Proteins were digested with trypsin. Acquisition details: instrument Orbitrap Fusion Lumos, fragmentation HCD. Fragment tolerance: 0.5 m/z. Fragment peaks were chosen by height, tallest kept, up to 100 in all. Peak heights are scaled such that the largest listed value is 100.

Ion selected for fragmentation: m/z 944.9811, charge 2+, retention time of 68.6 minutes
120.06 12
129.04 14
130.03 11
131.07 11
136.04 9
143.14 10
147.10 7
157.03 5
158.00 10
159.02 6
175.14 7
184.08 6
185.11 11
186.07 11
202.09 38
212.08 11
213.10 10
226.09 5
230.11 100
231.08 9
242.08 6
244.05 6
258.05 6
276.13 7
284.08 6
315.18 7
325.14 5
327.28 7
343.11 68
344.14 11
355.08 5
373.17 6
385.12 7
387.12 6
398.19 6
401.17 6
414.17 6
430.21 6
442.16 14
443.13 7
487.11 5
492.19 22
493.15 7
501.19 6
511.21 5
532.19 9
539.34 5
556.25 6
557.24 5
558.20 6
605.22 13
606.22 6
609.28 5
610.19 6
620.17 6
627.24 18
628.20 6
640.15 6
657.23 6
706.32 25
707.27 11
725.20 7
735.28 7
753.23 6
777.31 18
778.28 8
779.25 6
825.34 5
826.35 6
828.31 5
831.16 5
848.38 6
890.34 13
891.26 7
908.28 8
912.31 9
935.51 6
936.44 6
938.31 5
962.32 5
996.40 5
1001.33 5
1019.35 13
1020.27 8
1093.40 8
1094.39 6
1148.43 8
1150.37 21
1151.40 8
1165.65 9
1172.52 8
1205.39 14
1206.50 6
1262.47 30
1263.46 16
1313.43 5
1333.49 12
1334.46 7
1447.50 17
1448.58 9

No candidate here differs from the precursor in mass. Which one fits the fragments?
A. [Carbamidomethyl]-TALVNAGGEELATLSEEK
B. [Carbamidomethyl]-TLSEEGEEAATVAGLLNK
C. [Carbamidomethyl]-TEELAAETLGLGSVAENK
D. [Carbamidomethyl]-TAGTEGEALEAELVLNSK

Answer: A

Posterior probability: 85%
Marked peaks: y(1)-H2O = 129.04; a(1) = 131.07; y(1) = 147.10; a(2) = 202.09; b(2)-H2O = 212.08; b(2) = 230.11; y(2)-H2O = 258.05; y(2) = 276.13; a(3) = 315.18; b(3)-H2O = 325.14; b(3) = 343.11; y(3)-H2O = 387.12; a(4) = 414.17; b(4) = 442.16; y(4) = 492.19; y(4) 13C = 493.15; b(5)-NH3 = 539.34; b(5) = 556.25; y(5) = 605.22; y(5) 13C = 606.22; b(6)-H2O = 609.28; b(6)-NH3 = 610.19; b(6) = 627.24; b(6) 13C = 628.20; y(6) = 706.32; y(6) 13C = 707.27; y(7) = 777.31; y(7) 13C = 778.28; y(8) = 890.34; y(8) 13C = 891.26; y(9)-H2O = 1001.33; y(9) = 1019.35; y(9) 13C = 1020.27; y(10) = 1148.43; b(12)-H2O = 1165.65; y(11) = 1205.39; y(11) 13C = 1206.50; y(12) = 1262.47; y(12) 13C = 1263.46; y(13) = 1333.49; y(13) 13C = 1334.46; y(14) = 1447.50; y(14) 13C = 1448.58